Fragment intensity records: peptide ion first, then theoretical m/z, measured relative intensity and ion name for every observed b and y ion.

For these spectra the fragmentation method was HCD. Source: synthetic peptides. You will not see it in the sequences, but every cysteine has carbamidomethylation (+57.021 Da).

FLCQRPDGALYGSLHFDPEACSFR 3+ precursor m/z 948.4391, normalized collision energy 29
- 175.119 ; intensité 5 (y1)
- 261.160 ; intensité 2 (b2)
- 409.219 ; intensité 2 (y3)
- 421.190 ; intensité 2 (b3)
- 433.695 ; intensité 1 (y7 2+)
- 523.248 ; intensité 1 (b9 2+)
- 569.250 ; intensité 2 (y4)
- 579.790 ; intensité 4 (b10 2+)
- 633.272 ; intensité 29 (y10 2+)
- 640.287 ; intensité 10 (y5)
- 661.322 ; intensité 3 (b11 2+)
- 689.832 ; intensité 7 (b12 2+)
- 705.350 ; intensité 7 (b5)
- 733.330 ; intensité 6 (y12 2+)
- 761.841 ; intensité 4 (y13 2+)
- 769.330 ; intensité 2 (y6)
- 789.890 ; intensité 2 (b14 2+)
- 843.372 ; intensité 4 (y14 2+)
- 858.420 ; intensité 19 (b15 2+)
- 866.383 ; intensité 100 (y7)
- 917.430 ; intensité 18 (b7)
- 931.954 ; intensité 6 (b16 2+)
- 963.944 ; intensité 6 (y17 2+)
- 974.451 ; intensité 1 (b8)
- 981.409 ; intensité 34 (y8)
- 989.467 ; intensité 30 (b17 2+)
- 1045.488 ; intensité 6 (b9)
- 1102.515 ; intensité 3 (b19 2+)
- 1128.478 ; intensité 39 (y9)
- 1158.572 ; intensité 11 (b10)
- 1265.537 ; intensité 14 (y10)
- 1321.636 ; intensité 4 (b11)
- 1378.621 ; intensité 5 (y11)
- 1465.689 ; intensité 7 (b13)
- 1522.674 ; intensité 1 (y13)
- 1578.773 ; intensité 16 (b14)

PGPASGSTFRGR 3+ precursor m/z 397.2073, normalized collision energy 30
- 155.081 ; intensité 16 (b2)
- 175.119 ; intensité 7 (y1)
- 232.140 ; intensité 2 (y2)
- 390.709 ; intensité 5 (y7 2+)
- 434.225 ; intensité 28 (y8 2+)
- 469.744 ; intensité 39 (y9 2+)
- 518.270 ; intensité 46 (y10 2+)
- 546.781 ; intensité 100 (y11 2+)
- 780.411 ; intensité 1 (y7)
- 867.443 ; intensité 2 (y8)
- 938.480 ; intensité 1 (y9)

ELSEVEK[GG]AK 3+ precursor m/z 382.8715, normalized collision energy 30
- 147.113 ; intensité 34 (y1)
- 218.150 ; intensité 51 (y2)
- 243.134 ; intensité 14 (b2)
- 330.166 ; intensité 7 (b3)
- 344.703 ; intensité 9 (y5 2+)
- 459.209 ; intensité 9 (b4)
- 460.288 ; intensité 91 (y3)
- 589.330 ; intensité 100 (y4)
- 688.399 ; intensité 97 (y5)
- 817.441 ; intensité 9 (y6)
- 904.473 ; intensité 8 (y7)

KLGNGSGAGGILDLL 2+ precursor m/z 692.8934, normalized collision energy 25
- 132.102 ; intensité 3 (y1)
- 242.186 ; intensité 3 (b2)
- 245.186 ; intensité 25 (y2)
- 360.213 ; intensité 8 (y3)
- 413.251 ; intensité 2 (b4)
- 456.749 ; intensité 11 (b11 2+)
- 473.297 ; intensité 7 (y4)
- 513.291 ; intensité 8 (b12 2+)
- 557.304 ; intensité 4 (b6)
- 570.804 ; intensité 100 (b13 2+)
- 614.326 ; intensité 2 (b7)
- 627.346 ; intensité 36 (b14 2+)
- 685.363 ; intensité 8 (b8)
- 700.424 ; intensité 2 (y7)
- 742.384 ; intensité 3 (b9)
- 799.406 ; intensité 7 (b10)
- 912.490 ; intensité 23 (b11)
- 1025.574 ; intensité 17 (b12)
- 1140.601 ; intensité 36 (b13)
- 1253.685 ; intensité 2 (b14)